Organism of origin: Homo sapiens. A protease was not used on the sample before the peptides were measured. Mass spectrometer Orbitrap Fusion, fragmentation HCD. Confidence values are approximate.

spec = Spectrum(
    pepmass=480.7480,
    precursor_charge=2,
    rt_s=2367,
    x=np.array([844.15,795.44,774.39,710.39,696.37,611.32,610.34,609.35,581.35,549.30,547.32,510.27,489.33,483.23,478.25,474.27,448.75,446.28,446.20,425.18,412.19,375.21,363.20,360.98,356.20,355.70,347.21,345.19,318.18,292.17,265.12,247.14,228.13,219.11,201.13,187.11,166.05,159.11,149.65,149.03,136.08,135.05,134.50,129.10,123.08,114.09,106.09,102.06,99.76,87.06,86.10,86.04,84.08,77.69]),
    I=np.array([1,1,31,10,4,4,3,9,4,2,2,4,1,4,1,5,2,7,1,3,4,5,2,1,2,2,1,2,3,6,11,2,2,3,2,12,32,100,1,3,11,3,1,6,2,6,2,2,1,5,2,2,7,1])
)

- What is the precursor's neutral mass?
  Subtract 1.00728 from the m/z and multiply the result by 2: 959.481 Da.

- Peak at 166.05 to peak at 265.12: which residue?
  Taking the difference yields 99.07, in agreement with valine (V), residue mass 99.07.

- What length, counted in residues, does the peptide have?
  8 residues in total.

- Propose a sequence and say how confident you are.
  SVYKAFVM[+15.9949]
Confidence: very high, 99%

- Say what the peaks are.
  84.08 -> imm. K-NH3 | 102.06 -> y1-CH4SO | 136.08 -> imm. Y | 159.11 -> a2 | 166.05 -> y1 | 187.11 -> b2 | 201.13 -> y2-CH4SO | 219.11 -> AF internal | 247.14 -> FV internal | 265.12 -> y2 | 292.17 -> YK internal | 318.18 -> AFV internal | 347.21 -> KAF internal | 363.20 -> YKA internal | 412.19 -> y3 | 446.28 -> KAFV internal | 448.75 -> prec-CH4SO 2+ | 483.23 -> y4 | 510.27 -> YKAF internal | 547.32 -> y5-CH4SO | 549.30 -> b5 | 611.32 -> y5 | 696.37 -> b6 | 710.39 -> y6-CH4SO | 774.39 -> y6 | 795.44 -> b7